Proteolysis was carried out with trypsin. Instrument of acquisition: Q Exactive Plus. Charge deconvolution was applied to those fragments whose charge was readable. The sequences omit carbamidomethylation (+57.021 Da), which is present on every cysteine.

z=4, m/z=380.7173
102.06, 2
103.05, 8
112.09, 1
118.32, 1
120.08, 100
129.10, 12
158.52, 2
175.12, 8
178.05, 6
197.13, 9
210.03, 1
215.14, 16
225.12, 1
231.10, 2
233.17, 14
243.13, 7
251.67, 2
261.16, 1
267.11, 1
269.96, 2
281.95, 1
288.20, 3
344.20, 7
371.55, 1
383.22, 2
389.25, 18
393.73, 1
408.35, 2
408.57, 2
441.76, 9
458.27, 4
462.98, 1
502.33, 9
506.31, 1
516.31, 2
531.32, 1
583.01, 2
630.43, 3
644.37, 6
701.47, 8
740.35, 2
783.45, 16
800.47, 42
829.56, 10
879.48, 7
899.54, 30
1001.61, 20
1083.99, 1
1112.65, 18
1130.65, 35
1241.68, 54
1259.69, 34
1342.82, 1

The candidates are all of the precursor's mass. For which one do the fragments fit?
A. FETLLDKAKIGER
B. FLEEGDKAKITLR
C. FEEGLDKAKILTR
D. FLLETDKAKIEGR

Selected: B, FLEEGDKAKITLR. Matched ions (b and y): 2 for A, 13 for B, 8 for C and 4 for D.

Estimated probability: 99%
Matched peaks:
* 102.06 = imm E
* 112.09 = imm R-NH3
* 120.08 = imm F
* 175.12 = y1
* 197.13 = int IT-H2O
* 215.14 = int IT
* 225.12 = int LE-H2O
* 233.17 = a2
* 243.13 = int LE
* 251.67 = y4++
* 261.16 = b2
* 288.20 = y2
* 389.25 = y3
* 458.27 = y12+++
* 502.33 = y4
* 630.43 = y5
* 701.47 = y6
* 829.56 = y7
* 1001.61 = y9
* 1112.65 = y10-H2O
* 1130.65 = y10
* 1241.68 = y11-H2O
* 1259.69 = y11